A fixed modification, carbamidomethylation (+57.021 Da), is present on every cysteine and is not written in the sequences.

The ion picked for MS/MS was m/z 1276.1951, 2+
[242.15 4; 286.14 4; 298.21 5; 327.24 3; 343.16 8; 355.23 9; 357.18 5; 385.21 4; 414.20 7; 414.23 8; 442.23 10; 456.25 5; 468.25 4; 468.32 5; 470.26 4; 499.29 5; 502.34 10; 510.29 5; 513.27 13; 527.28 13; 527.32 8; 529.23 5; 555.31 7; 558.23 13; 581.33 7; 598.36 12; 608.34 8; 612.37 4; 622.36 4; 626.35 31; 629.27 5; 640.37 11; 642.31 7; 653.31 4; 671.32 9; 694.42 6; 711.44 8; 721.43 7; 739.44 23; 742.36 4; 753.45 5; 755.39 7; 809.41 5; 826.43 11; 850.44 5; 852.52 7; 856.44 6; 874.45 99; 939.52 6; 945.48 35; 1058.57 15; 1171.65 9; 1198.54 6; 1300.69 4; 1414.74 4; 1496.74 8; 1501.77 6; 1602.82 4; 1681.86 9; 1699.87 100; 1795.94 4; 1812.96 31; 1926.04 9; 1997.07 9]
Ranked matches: {"IVGDGIAILPTSNELLAPCDGKIGK": "99%"}
Precursor error: +1.1 ppm | Cleavages seen: 15 of 24 | Observed mass: 2550.376 Da | Order taken from the database: I1-D4, P18-D20, G21-K25
Assignments: 242.15 is internal GIA; 286.14 is internal DGI; 298.21 is internal IAI; 343.16 is internal GDGI; 355.23 is internal GIAI; 357.18 is internal NEL; 385.21 is b4; 414.23 is a5; 442.23 is b5; 470.26 is internal NELL; 502.34 is y5; 527.32 is a6; 529.23 is internal PTSNE; 555.31 is b6; 558.23 is internal PCDGK; 598.36 is a7; 608.34 is b7-H2O; 626.35 is b7; 642.31 is internal PTSNEL; 671.32 is internal PCDGKI; 711.44 is a8; 721.43 is b8-H2O; 739.44 is b8; 850.44 is y16^2; 852.52 is b9; 856.44 is y8-H2O; 874.45 is y8; 945.48 is y9; 1058.57 is y10; 1171.65 is y11; 1300.69 is y12; 1414.74 is y13; 1501.77 is y14; 1602.82 is y15; 1681.86 is y16-H2O; 1699.87 is y16; 1795.94 is y17-NH3; 1812.96 is y17; 1926.04 is y18; 1997.07 is y19

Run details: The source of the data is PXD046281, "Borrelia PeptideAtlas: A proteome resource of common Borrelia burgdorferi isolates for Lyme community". The material is from Borreliella burgdorferi. The sample: run type: fraction series; strain: B31-5A4; extract: total proteome, high pH reversed-phase fractionation; fraction: fraction 7.